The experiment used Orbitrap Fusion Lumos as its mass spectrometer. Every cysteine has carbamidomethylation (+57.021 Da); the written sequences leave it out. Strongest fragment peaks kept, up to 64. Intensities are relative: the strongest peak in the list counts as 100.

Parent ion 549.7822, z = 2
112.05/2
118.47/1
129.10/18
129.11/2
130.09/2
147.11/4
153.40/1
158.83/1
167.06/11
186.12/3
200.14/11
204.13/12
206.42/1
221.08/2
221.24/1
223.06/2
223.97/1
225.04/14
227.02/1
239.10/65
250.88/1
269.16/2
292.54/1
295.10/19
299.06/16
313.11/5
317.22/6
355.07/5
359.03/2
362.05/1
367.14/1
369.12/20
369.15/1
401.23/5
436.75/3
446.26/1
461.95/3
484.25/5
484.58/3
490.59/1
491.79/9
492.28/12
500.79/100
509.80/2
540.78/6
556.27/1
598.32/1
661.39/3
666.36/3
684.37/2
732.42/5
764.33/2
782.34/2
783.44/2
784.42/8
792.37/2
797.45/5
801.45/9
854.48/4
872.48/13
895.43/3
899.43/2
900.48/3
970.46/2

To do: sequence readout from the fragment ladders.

The precursor at m/z 549.7822 with charge 2+ has a neutral mass of 1097.550 Da.

Reading from the C-terminal end, the y series starts at water plus a proton (19.018):
y1 147.11: +128.09 = K
y2 204.13: +57.02 = G
y3 317.22: +113.09 = L/I
y4 446.26: +129.04 = E
y6 661.39: +215.13 = a gap consistent with K + S
y7 732.42: +71.03 = A
y8 899.43: +167.01 = S(+79.97)
y9 970.46: +71.03 = A
MH+ - last y ion: 128.10 = K

b ladder, starting at 1.007 for a proton, read from the N-terminus:
b2 200.14: +199.13 = a gap consistent with A + K
b3 367.14: +167.00 = S(+79.97)
b? 782.34: +415.20 = unidentified residues
b? 895.43: +113.09 = L/I
Interval from the last b ion to the full peptide (MH+ less H2O): 185.12 = a gap consistent with G + K

That gives KAS(+79.97)A[gap 215.13]ELGK; these steps do not settle the rest. L = Leu or Ile.

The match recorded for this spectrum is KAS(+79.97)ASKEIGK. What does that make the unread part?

215.13: SK, 215.127 by calculation
The whole peptide comes to 1097.548 Da, against 1097.550 measured.

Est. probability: 0.99
Assignments:
147.11 y1
204.13 y2
317.22 y3
446.26 y4
661.39 y6
732.42 y7
899.43 y8
970.46 y9
200.14 b2
367.14 b3
782.34 b7
895.43 b8
129.10 y1-H2O
130.09 y1-NH3
186.12 y2-H2O
801.45 y8-H3PO4
401.23 y8-H3PO4²⁺
872.48 y9-H3PO4
436.75 y9-H3PO4²⁺
269.16 b3-H3PO4
684.37 b7-H3PO4
764.33 b7-H2O
797.45 b8-H3PO4
854.48 b9-H3PO4
500.79 precursor-H3PO4²⁺
540.78 precursor-H2O²⁺